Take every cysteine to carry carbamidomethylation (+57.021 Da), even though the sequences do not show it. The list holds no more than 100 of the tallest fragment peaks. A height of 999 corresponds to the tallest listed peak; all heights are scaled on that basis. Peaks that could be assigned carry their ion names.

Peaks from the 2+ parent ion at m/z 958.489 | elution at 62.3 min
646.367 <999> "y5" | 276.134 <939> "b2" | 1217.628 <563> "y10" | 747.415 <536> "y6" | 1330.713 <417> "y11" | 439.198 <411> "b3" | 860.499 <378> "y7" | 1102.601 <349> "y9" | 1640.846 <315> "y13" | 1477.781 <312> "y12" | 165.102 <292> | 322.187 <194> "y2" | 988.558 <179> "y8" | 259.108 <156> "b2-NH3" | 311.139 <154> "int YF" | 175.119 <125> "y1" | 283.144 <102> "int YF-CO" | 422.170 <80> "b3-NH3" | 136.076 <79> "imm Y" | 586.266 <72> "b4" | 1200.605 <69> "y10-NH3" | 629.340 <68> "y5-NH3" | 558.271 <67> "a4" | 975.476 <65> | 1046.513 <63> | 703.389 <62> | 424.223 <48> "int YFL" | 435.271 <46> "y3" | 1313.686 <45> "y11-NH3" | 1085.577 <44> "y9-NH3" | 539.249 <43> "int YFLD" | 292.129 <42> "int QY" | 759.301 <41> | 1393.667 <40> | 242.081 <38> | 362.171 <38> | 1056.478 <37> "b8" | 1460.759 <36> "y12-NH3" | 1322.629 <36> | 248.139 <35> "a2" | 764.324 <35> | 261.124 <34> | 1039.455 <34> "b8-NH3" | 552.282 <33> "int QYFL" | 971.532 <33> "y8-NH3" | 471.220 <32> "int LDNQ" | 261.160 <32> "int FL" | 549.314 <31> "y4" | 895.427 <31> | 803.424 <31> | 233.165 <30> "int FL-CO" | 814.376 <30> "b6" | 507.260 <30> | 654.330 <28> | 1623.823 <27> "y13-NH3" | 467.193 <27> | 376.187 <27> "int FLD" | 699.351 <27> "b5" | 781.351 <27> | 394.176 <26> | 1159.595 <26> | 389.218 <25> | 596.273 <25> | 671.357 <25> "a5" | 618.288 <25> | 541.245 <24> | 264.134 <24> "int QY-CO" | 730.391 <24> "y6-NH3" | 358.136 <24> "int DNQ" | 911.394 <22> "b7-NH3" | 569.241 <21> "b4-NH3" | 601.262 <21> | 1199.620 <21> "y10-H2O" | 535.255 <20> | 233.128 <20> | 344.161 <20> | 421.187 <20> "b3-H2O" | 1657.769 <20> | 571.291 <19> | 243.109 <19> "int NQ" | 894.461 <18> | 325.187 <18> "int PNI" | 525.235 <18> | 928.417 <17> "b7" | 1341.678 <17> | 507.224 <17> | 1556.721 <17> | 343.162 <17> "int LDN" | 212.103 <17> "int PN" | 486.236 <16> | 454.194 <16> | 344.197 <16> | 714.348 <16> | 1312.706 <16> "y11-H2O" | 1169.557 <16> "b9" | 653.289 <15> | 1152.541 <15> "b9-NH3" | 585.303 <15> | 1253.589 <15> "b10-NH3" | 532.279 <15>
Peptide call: FQYFLDNQLTPNIFR (99%)
Chemical formula: C91H130N22O24
Backbone bonds with an ion: 13 of 14
Species: Synechocystis sp.
Stretches of unproven order: F1-Q2

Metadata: Material from Synechocystis sp. PCC 6803 substr. GT-I was analysed. Sample conditions: strain: PCC 6803 substrain GT-I; material: cells; medium: BG-11; setting: turbidostat photobioreactor, artificial day-night light regime, 7% CO2. The proteins were cleaved with trypsin. Precursors were fragmented using HCD; instrument: Q Exactive HF.